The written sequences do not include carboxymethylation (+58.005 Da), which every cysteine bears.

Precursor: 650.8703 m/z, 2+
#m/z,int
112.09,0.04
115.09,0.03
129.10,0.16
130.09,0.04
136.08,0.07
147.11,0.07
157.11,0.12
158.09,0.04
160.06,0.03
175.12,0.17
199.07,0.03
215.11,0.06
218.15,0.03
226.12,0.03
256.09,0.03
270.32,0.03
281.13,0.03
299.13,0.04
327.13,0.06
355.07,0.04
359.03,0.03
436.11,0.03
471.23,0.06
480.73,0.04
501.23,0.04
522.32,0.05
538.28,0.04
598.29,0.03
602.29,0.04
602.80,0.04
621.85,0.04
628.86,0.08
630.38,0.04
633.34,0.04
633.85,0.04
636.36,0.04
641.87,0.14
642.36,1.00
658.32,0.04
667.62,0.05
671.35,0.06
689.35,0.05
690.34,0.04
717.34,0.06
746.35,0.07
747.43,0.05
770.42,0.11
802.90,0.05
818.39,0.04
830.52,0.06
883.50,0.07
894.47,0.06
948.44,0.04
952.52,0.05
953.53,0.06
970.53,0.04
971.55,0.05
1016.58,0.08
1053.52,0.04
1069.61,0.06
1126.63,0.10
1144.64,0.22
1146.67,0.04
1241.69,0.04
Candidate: RQGEVTVLSVGR
Assignment confidence: confident
Modifications: none | Precursor error: +0.1 ppm | Cleavages seen: 9 of 11 | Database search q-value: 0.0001 | Order not shown by the fragments: G3-E4, V5-T6
Matched peaks: y1 (175.12) | y8 (830.52) | y10 (1016.58) | y11 (1144.64) | b4 (471.23) | b6 (671.35) | b7 (770.42) | b8 (883.50) | b9 (970.53) | b10 (1069.61) | b11 (1126.63) | y1-H2O (157.11) | y1-NH3 (158.09) | y2-NH3 (215.11) | b9-H2O (952.52) | parent-H2O++ (641.87) | parent-NH3++ (642.36) | imm. R-NH3 (112.09) | b9-H2O 13C (953.53)

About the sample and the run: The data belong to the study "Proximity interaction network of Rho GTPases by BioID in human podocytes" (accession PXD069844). Sample organism: Homo sapiens. The digesting enzyme was trypsin. The experiment used Orbitrap Fusion as its mass spectrometer.